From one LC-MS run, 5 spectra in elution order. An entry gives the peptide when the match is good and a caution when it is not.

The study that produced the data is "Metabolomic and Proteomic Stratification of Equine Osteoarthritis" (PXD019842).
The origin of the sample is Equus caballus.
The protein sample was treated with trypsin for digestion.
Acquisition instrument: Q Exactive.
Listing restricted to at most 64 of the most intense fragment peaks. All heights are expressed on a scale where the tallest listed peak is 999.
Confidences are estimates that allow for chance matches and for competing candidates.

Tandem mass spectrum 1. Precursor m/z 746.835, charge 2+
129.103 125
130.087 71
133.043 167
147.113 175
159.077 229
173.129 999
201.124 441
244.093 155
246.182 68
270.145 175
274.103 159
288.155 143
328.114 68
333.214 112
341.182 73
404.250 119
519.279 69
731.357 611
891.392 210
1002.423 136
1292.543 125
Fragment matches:
| m/z | ion |
|---|---|
| 147.113 | y1 +K |
| 246.182 | y2 +V |
| 333.214 | y3 +S |
| 404.250 | y4 +A |
| 519.279 | y5 +D |
| 731.357 | y7 +PD |
| 891.392 | y8 +C[+57.0215] |
| 1292.543 | y12 |
| 201.124 | b2 +SL |
| 288.155 | b3 +S |
| 129.103 | y1-H2O |
| 130.087 | y1-NH3 |
| 1002.423 | y9-NH3 |
| 270.145 | b3-H2O |
| 341.182 | b4-H2O |
| 173.129 | a2 |
| 159.077 | internal-SA |
| 244.093 | internal-DQ |
| 274.103 | internal-SAD |
| 328.114 | internal-PDD |
| 133.043 | Imm-C(cam) |
Candidate peptides:
- SLSADQC[+57.0215]PDDASVK (prob. 0.99)
Measured neutral mass: 1491.655 Da
Order taken from the database: S1-L2, A4-Q6, P8-D9

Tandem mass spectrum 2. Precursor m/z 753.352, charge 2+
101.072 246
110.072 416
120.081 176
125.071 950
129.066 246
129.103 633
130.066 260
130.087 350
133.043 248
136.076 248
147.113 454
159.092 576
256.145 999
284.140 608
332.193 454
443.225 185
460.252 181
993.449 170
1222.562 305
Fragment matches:
| m/z | ion |
|---|---|
| 147.113 | y1 +K |
| 332.193 | y3 +GQ |
| 460.252 | y4 +Q |
| 993.449 | y8 |
| 1222.562 | y10 +TQ |
| 284.140 | b2 +PW |
| 129.103 | y1-H2O |
| 130.087 | y1-NH3 |
| 443.225 | y4-NH3 |
| 256.145 | a2 |
| 101.072 | Imm-Q |
| 133.043 | Imm-C(cam) |
| 159.092 | Imm-W |
Candidate peptides:
- PWTQC[+57.0215]EMLQGQK (prob. 0.90)
Measured neutral mass: 1504.689 Da
Order taken from the database: P1-W2, T3-Q4, C5-L8, G10-Q11

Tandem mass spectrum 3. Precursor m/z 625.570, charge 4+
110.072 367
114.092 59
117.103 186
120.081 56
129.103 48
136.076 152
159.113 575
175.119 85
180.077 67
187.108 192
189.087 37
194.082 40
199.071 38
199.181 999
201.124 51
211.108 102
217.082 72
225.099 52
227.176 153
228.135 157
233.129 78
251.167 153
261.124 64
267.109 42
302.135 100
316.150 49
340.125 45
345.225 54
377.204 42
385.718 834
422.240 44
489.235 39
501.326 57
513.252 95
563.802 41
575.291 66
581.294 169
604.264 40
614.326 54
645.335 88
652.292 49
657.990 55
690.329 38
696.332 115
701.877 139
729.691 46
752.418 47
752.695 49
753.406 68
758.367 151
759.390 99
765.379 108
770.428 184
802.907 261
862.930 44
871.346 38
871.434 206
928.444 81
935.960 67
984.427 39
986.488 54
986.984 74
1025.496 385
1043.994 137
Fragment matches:
| m/z | ion |
|---|---|
| 175.119 | y1 +R |
| 345.225 | y3 +IG |
| 501.326 | y4 +R |
| 251.167 | y4++ |
| 770.428 | y7 +GPD |
| 385.718 | y7++ |
| 563.802 | y10++ +LQN[+0.9840] |
| 645.335 | y11++ +Y |
| 701.877 | y12++ +I |
| 759.390 | y13++ +D |
| 802.907 | y14++ +S |
| 871.434 | y15++ +H |
| 581.294 | y15+++ |
| 935.960 | y16++ +E |
| 986.488 | y17++ +T |
| 657.990 | y17+++ |
| 1043.994 | y18++ +D |
| 696.332 | y18+++ |
| 758.367 | y20+++ +SV |
| 227.176 | b2 +LI |
| 752.418 | y7-H2O |
| 753.406 | y7-NH3 |
| 377.204 | y7-NH3++ |
| 862.930 | y15-NH3++ |
| 199.181 | a2 |
| 159.113 | internal-SV-CO |
| 187.108 | internal-SV |
| 189.087 | internal-DT-CO |
| 199.071 | internal-DT-H2O |
| 201.124 | internal-IS |
| 217.082 | internal-DT |
| 225.099 | internal-HS |
| 267.109 | internal-EH |
| 302.135 | internal-SVD |
| 316.150 | internal-VDT |
| 340.125 | internal-HSD |
| 110.072 | Imm-H |
| 136.076 | Imm-Y |
| 986.984 | y17++ isotope |
Candidate peptides:
- LISVDTEHSDIYLQN[+0.9840]GPDRIGR (prob. 0.98)
Measured neutral mass: 2498.251 Da
Order taken from the database: S3-V4, L13-N15, G16-D18, I20-G21

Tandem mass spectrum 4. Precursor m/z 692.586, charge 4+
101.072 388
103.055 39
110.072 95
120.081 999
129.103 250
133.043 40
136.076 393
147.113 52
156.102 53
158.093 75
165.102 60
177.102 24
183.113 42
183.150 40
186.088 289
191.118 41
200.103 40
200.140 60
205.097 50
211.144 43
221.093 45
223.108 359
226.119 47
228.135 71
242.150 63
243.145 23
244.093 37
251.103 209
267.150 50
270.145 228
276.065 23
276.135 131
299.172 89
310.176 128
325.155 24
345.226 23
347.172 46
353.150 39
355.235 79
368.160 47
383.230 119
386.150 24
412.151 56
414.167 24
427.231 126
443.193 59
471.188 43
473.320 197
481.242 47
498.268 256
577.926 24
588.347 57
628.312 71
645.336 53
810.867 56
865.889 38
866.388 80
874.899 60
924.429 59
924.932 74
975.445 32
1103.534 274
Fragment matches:
| m/z | ion |
|---|---|
| 147.113 | y1 +K |
| 473.320 | y4 +IRG |
| 588.347 | y5 +D |
| 1103.534 | y10 |
| 810.867 | y14++ |
| 874.899 | y15++ +Q |
| 924.429 | y16++ +V |
| 186.088 | b2 +[+57.0215]-AG |
| 299.172 | b3 +L |
| 427.231 | b4 +Q |
| 498.268 | b5 +A |
| 645.336 | b6 +F |
| 924.932 | b16++ |
| 129.103 | y1-H2O |
| 865.889 | y15-H2O++ |
| 866.388 | y15-NH3++ |
| 481.242 | b5-NH3 |
| 628.312 | b6-NH3 |
| 101.072 | a1 |
| 158.093 | a2 |
| 200.103 | internal-QA |
| 200.140 | internal-QV-CO |
| 228.135 | internal-QV |
| 242.150 | internal-LQ |
| 243.145 | internal-NK |
| 244.093 | internal-QD |
| 276.065 | internal-DC[+57.0215] |
| 276.135 | internal-FQ |
| 347.172 | internal-QAF |
| 120.081 | Imm-F |
| 133.043 | Imm-C(cam) |
Candidate peptides:
- [+57.0215]-AGLQAFFQVQDC[+57.0215]NKPSSEDDIRGK (prob. 0.70)
- other (prob. 0.30)
Measured neutral mass: 2766.315 Da

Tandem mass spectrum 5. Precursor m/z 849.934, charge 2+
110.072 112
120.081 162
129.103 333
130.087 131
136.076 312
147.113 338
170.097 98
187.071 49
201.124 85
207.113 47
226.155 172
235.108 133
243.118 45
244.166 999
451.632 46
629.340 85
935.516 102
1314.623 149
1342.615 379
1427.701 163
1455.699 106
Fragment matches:
| m/z | ion |
|---|---|
| 147.113 | y1 +K |
| 244.166 | y2 +P |
| 935.516 | y9 |
| 187.071 | b2 +AD |
| 1342.615 | b13 |
| 1455.699 | b14 +I |
| 129.103 | y1-H2O |
| 130.087 | y1-NH3 |
| 226.155 | y2-H2O |
| 1314.623 | a13 |
| 1427.701 | a14 |
| 201.124 | internal-LS |
| 136.076 | Imm-Y |
Candidate peptides:
- ADLSYDVGVSALEIPK + a sodium ion in place of a proton (+21.982 Da) (site open) (prob. 0.40)
- other (prob. 0.60)
Measured neutral mass: 1697.853 Da